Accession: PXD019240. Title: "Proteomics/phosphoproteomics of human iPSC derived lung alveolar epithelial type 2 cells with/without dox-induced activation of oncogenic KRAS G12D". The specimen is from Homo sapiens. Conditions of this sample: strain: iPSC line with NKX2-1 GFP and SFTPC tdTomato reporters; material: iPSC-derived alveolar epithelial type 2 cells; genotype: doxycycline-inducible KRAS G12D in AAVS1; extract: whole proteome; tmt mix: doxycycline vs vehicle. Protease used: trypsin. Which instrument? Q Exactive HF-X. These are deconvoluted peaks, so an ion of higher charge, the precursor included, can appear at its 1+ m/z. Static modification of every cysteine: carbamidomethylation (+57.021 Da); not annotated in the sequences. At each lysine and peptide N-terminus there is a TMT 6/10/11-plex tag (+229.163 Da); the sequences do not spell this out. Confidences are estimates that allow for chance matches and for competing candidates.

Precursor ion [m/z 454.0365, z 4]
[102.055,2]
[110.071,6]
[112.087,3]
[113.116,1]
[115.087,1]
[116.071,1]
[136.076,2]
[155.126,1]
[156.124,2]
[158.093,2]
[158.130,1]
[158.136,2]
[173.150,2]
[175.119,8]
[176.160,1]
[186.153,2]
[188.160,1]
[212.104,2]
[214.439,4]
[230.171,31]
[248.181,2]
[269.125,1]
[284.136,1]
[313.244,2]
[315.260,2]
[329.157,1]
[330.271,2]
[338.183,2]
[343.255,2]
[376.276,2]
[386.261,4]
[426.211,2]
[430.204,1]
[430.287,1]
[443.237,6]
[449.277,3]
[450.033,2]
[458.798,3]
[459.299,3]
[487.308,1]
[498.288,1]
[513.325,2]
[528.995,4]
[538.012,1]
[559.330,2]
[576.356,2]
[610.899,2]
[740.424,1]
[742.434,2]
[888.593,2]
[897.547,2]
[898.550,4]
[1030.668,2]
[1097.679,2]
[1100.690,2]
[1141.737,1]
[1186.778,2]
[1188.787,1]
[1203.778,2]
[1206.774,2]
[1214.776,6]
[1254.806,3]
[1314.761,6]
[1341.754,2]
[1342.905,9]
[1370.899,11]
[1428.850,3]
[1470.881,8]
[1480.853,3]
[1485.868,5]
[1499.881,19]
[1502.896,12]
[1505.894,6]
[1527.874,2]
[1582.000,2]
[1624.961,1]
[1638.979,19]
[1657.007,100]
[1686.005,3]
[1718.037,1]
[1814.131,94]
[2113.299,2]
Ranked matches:
1) LSEKPKPNGR (probable, 90%)
Modified residues: only the fixed ones
Matched intensity: 23%
Bond coverage: 7 of 9
Neutral mass: 1812.117 Da
Order taken from the database: P5-K6, P7-N8
Ions assigned:
mz,ion
230.171,intact tag
1370.899,b6
1342.905,a6
175.119,y1
1470.881,y9
443.237,y4
459.299,b4++ M+1
458.798,b4++
449.277,y6++
112.087,imm. R-NH3
1254.806,y7
559.330,b3
343.255,b1
426.211,y4-NH3
897.547,y6
1582.000,b8
158.093,y1-NH3
315.260,a1
102.055,imm. E
430.287,b2
329.157,y3-NH3